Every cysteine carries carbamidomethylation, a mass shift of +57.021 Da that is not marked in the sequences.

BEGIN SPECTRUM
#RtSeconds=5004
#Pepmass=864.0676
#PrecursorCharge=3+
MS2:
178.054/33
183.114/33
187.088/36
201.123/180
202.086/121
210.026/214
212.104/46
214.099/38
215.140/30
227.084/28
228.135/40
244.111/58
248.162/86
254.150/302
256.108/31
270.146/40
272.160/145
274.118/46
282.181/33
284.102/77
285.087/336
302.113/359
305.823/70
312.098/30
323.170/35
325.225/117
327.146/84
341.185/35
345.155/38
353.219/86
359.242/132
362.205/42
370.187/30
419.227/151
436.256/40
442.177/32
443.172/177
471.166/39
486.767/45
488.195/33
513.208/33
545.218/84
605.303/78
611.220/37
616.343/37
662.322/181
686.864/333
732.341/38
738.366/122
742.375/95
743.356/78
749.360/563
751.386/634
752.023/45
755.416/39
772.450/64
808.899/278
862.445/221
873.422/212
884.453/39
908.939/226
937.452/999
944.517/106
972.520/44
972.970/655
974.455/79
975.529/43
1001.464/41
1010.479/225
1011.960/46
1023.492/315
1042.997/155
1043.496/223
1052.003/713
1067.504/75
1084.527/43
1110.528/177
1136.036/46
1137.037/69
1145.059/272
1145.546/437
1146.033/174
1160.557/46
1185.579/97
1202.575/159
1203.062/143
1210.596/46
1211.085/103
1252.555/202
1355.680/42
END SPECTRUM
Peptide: WDWGTAGAEDEGLTEAERQELAR
Confidence: secure, 99%
PTMs: none
Molecular formula: C110H164N32O41
Mass error: +3.0 ppm
Share of listed intensity explained: 52%
Backbone bonds with an ion: 14 of 22
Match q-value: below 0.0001
Source protein: Putative U2 small nuclear ribonucleoprotein family protein (BN1205_044490, B9QFB9)
Protein positions: 194-216
Taxon: Toxoplasma gondii
Assigned peaks: 215.140 [int LT], 244.111 [int WG], 254.150 [int GLT-H2O], 272.160 [int GLT], 274.118 [a2], 284.102 [b2-H2O], 302.113 [b2], 327.146 [int WGT-H2O], 345.155 [int WGT], 359.242 [y3], 486.767 [y8^2+], 488.195 [b3], 545.218 [b4], 616.343 [y5], 686.864 [y12^2+], 742.375 [y13-H2O^2+], 751.386 [y13^2+], 755.416 [y6-NH3], 772.450 [y6], 808.899 [y14^2+], 873.422 [y15^2+], 884.453 [y7-NH3], 908.939 [y16^2+], 937.452 [y17^2+], 972.520 [y8], 972.970 [y18^2+], 1023.492 [y19^2+], 1042.997 [y20-H2O^2+], 1043.496 [y20-NH3^2+], 1052.003 [y20^2+], 1136.036 [y21-H2O^2+], 1185.579 [y10-NH3]

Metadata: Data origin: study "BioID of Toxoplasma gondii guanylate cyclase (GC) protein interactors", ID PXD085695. Species: Toxoplasma gondii RH. Sample details: strain: RH; material: tachyzoites (purified from human foreskin fibroblasts); treatment: biotin 160 µM; time: 18 h; medium: D10 medium on human foreskin fibroblasts; extract: streptavidin pull-down of biotinylated proteins, on-bead trypsin digest. Digestion protease: trypsin. Acquisition was done on Q Exactive.